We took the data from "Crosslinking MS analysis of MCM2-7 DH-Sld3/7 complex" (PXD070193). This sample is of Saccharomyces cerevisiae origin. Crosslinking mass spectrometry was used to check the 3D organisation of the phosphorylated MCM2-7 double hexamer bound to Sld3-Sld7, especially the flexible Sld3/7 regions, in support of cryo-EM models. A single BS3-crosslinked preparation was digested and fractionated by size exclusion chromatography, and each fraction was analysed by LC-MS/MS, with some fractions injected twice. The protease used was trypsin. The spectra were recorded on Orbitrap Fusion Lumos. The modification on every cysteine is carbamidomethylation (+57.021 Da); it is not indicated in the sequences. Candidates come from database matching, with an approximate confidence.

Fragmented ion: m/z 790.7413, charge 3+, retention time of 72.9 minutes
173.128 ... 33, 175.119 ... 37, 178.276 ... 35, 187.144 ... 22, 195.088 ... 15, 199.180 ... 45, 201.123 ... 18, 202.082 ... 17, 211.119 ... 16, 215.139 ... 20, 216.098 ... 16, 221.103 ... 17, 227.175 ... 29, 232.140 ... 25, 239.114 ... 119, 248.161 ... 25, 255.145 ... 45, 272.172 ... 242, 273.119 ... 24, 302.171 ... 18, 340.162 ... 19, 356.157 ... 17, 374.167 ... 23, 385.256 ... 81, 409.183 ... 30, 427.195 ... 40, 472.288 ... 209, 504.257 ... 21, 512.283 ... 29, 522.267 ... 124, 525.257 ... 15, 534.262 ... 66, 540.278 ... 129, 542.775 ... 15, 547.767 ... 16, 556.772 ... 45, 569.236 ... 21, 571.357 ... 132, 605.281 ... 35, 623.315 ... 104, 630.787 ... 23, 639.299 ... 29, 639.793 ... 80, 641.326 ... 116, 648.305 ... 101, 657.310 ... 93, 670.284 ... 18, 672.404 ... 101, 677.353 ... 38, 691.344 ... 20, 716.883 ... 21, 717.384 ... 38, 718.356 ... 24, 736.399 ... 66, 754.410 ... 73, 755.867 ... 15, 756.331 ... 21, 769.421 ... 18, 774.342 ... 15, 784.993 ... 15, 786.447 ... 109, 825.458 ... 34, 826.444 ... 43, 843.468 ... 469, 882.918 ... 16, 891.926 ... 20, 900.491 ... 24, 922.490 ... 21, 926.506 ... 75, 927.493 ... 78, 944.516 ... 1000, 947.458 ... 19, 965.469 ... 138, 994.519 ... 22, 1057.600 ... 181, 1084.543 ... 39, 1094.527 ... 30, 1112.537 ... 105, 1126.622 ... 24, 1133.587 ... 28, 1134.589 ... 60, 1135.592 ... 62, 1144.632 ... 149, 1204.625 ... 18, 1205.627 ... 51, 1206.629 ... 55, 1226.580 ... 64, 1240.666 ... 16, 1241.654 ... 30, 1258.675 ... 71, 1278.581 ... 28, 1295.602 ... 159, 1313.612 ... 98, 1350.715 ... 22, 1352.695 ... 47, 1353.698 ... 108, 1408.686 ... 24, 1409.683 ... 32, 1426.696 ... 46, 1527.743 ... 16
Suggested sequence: HTTSITIN(-nh3)NFNSITGNTVSLPR
Match confidence: 40%
Lower-ranked matches: HTTSITINN(-nh3)FNSITGNTVSLPR (35%)
These differ only in where the modification sits.
Observed mass: 2369.202 Da
Fragment matches, assuming the first: 173.13 = SI-CO internal, 175.12 = y1, 187.14 = IT-CO internal, 201.12 = SI internal, 202.08 = NS internal, 211.12 = a2, 215.14 = IT internal, 216.10 = NT internal, 221.10 = b2-H2O, 239.11 = b2, 255.15 = y2-NH3, 272.17 = y2, 273.12 = TGN internal, 302.17 = TSI internal, 340.16 = b3, 374.17 = TGNT internal, 385.26 = y3, 409.18 = b4-H2O, 427.20 = b4, 472.29 = y4, 512.28 = a5, 522.27 = b5-H2O, 540.28 = b5, 547.77 = b10-H2O(2+), 556.77 = b10(2+), 571.36 = y5, 605.28 = b11-NH3(2+), 623.32 = b6-H2O, 641.33 = b6, 648.31 = b12-H2O(2+), 657.31 = b12(2+), 672.40 = y6, 736.40 = b7-H2O, 754.41 = b7, 755.87 = b14-NH3(2+), 769.42 = y7-NH3, 786.45 = y7, 825.46 = y8-H2O, 826.44 = y8-NH3, 843.47 = y8, 891.93 = b17-NH3(2+), 926.51 = y9-H2O, 927.49 = y9-NH3, 944.52 = y9, 947.46 = b9-H2O, 965.47 = b9, 1057.60 = y10, 1084.54 = a10, 1094.53 = b10-H2O, 1112.54 = b10, 1126.62 = y11-H2O, 1144.63 = y11, 1226.58 = b11, 1240.67 = y12-H2O, 1241.65 = y12-NH3, 1258.68 = y12, 1295.60 = b12-H2O, 1313.61 = b12, 1408.69 = b13-H2O, 1409.68 = b13-NH3, 1426.70 = b13, 1527.74 = b14